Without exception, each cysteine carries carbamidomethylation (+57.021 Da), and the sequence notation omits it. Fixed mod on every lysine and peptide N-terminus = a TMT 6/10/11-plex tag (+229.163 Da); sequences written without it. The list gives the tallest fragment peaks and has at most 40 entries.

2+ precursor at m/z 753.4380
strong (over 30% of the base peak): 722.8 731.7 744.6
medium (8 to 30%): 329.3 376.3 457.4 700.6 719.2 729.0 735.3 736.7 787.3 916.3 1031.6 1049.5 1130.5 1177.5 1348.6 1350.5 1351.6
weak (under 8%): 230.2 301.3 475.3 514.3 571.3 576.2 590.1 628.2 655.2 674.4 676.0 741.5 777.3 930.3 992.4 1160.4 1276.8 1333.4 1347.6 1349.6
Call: VQGGGTSNTVK (0.99)
Modified residues: only the fixed ones
Calculated monoisotopic mass: 1504.8615 Da
Intensity explained: 43%
Bond coverage: 9 of 10
Protein's organism: Mus musculus
Measured neutral mass: 1504.861 Da
Order not fixed by the main ion series: S7-N8
Annotation: 376.3: y1 +K, 475.3: y2 +V, 576.2: y3 +T, 777.3: y5 +SN, 992.4: y8 +GGT, 1049.5: y9 +G, 1177.5: y10 +Q, 329.3: b1 +V, 514.3: b3 +QG, 571.3: b4 +G, 628.2: b5 +G, 930.3: b8 +TSN, 1031.6: b9 +T, 1130.5: b10 +V, 1160.4: y10-NH3, 301.3: a1, 457.4: b2 or y2-H2O, 744.6: parent-H2O 2+

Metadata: Species of origin: Mus musculus. The protease used was trypsin. Fragmentation was carried out by CID. The fragment scans are low resolution (about ±0.5 m/z).